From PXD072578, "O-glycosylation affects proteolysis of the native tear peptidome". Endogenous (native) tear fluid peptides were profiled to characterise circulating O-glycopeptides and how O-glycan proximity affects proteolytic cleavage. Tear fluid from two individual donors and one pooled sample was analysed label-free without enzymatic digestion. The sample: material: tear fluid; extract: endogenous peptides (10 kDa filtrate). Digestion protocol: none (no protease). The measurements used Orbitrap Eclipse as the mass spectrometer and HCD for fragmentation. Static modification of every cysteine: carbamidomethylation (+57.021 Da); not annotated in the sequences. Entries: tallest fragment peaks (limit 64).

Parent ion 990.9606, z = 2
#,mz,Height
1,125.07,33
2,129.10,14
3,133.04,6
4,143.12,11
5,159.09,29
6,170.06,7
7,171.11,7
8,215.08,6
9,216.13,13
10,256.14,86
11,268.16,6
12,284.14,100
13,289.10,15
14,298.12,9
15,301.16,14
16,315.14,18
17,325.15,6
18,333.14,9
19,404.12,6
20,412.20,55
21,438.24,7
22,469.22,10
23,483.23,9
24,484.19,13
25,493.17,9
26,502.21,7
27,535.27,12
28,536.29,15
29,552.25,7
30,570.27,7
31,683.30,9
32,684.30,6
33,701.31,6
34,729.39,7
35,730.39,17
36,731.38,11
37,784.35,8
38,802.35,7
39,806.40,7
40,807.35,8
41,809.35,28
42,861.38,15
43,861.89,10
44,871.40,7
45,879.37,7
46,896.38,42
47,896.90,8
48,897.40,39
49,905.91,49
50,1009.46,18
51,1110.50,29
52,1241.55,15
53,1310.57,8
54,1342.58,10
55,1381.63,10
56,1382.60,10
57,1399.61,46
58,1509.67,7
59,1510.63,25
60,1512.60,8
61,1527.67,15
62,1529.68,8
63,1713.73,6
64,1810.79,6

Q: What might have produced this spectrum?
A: AVPWQGTMTLSKSTCQDA (confidence 99%)

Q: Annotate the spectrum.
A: C(cam) immonium at 133.04 | a2 at 143.12 | W immonium at 159.09 | b2 at 171.11 | internal SK at 216.13 | internal PW-CO at 256.14 | b3 at 268.16 | internal PW at 284.14 | internal CQ at 289.10 | y3 at 333.14 | internal CQD at 404.12 | internal PWQ at 412.20 | y4 at 493.17 | y7 at 809.35 | b8 at 871.40 | y8 at 896.38 | y16-H2O²⁺ at 896.90 | y16-NH3²⁺ at 897.40 | y16²⁺ at 905.91 | y9 at 1009.46 | y10 at 1110.50 | y11 at 1241.55 | y12 at 1342.58 | y13-H2O at 1381.63 | y13-NH3 at 1382.60 | y13 at 1399.61 | y14-H2O at 1509.67 | y14-NH3 at 1510.63 | y14 at 1527.67 | y15 at 1713.73 | y16 at 1810.79

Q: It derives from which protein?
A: Cystatin-C (CST3, P01034), residues 129 to 146.

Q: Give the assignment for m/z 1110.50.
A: Peak at m/z 1110.50, assigned y10: the last 10 residues (TLSKSTCQDA), charge 1+.

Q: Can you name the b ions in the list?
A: b2, b3 and b8.